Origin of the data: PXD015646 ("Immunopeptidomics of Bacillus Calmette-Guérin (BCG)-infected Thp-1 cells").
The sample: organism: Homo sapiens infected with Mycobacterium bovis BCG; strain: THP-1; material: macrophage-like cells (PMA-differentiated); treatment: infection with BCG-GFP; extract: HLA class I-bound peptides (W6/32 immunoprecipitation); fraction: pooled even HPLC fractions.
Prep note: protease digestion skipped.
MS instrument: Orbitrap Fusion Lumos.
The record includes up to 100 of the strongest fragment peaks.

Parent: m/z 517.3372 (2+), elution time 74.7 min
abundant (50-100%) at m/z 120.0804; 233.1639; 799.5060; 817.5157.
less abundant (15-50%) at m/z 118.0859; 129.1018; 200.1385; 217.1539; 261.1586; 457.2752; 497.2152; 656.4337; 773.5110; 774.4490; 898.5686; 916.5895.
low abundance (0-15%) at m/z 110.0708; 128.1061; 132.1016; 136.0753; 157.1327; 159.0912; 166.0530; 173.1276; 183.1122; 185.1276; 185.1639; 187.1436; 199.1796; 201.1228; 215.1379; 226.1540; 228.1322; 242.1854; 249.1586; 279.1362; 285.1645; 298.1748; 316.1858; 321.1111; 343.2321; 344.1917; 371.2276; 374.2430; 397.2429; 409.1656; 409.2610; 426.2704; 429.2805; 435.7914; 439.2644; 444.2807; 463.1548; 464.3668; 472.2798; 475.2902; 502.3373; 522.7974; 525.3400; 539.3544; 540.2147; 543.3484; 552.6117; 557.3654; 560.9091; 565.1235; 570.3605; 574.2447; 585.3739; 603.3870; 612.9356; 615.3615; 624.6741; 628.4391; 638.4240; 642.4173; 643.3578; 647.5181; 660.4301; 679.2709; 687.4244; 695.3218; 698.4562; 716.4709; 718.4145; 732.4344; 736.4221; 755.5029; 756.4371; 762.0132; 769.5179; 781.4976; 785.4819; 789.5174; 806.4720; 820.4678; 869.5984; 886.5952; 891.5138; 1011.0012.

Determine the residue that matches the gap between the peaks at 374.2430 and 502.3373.
A difference of 128.0943 is observed; it matches lysine (K), residue mass 128.0950.

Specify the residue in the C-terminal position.
V = valine.

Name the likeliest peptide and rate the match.
FLLKTLTVV
How sure: firm
Other possibilities: none

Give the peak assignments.
118.0859 -> y1 | 217.1539 -> y2 | 660.4301 -> y6 | 773.5110 -> y7 | 886.5952 -> y8 | 261.1586 -> b2 | 374.2430 -> b3 | 502.3373 -> b4 | 603.3870 -> b5 | 716.4709 -> b6 | 817.5157 -> b7 | 409.2610 -> b7++ | 916.5895 -> b8 | 642.4173 -> y6-H2O | 755.5029 -> y7-H2O | 585.3739 -> b5-H2O | 698.4562 -> b6-H2O | 799.5060 -> b7-H2O | 898.5686 -> b8-H2O | 233.1639 -> a2 | 789.5174 -> a7 | 173.1276 -> int(TV-CO) | 183.1122 -> int(TV-H2O) | 187.1436 -> int(TL-CO) | 201.1228 -> int(TV) | 215.1379 -> int(TL) | 242.1854 -> int(LK) | 298.1748 -> int(TLT-H2O) | 316.1858 -> int(TLT) | 343.2321 -> int(LKT) | 444.2807 -> int(KTLT) | 120.0804 -> immonium F